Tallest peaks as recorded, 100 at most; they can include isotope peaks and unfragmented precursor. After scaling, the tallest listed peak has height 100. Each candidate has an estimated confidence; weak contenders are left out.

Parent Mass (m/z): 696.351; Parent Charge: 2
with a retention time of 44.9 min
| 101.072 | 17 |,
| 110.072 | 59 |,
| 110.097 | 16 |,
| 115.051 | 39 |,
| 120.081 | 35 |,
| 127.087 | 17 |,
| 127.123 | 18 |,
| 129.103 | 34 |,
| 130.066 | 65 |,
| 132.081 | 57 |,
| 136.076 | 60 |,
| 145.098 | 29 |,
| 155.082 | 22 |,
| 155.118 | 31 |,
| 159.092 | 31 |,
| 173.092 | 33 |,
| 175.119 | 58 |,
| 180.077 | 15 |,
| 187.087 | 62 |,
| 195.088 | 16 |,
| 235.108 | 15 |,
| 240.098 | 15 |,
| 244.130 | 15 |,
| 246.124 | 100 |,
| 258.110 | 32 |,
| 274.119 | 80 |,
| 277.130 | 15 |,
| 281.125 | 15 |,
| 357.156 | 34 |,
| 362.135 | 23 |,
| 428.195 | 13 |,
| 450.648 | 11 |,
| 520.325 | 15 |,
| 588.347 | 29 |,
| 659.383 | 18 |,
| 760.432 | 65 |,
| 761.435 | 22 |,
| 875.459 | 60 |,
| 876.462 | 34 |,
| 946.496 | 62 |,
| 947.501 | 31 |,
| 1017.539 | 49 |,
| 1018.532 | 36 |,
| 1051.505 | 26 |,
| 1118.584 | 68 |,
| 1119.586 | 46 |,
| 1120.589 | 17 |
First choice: SWTAADTAAQITR
Posterior probability: 99%
Modifications: none
Molecular formula: C59H94N18O21
Explained intensity: 58%
Cleavages seen: 8 of 12
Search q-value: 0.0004
Stretches of unproven order: S1-W2, A9-T12
Ion assignments:
  175.119 y1 +R
  588.347 y5
  659.383 y6 +A
  760.432 y7 +T
  875.459 y8 +D
  946.496 y9 +A
  1017.539 y10 +A
  1118.584 y11 +T
  274.119 b2 +SW
  357.156 b3-H2O
  428.195 b4-H2O
  246.124 a2
  145.098 internal TA-CO
  155.082 internal TA-H2O
  173.092 internal TA
  244.130 internal TAA
  258.110 internal AAD
  101.072 imm Q
  159.092 imm W
  761.435 y7 isotope
  876.462 y8 isotope
  947.501 y9 isotope
  1119.586 y11 isotope
  1120.589 y11 2nd isotope

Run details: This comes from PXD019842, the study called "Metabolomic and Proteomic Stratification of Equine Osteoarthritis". The sample originates from Equus caballus. Sample conditions: material: synovial fluid; extract: ProteoMiner depleted. The proteins underwent trypsin digestion. Spectrometer: Q Exactive.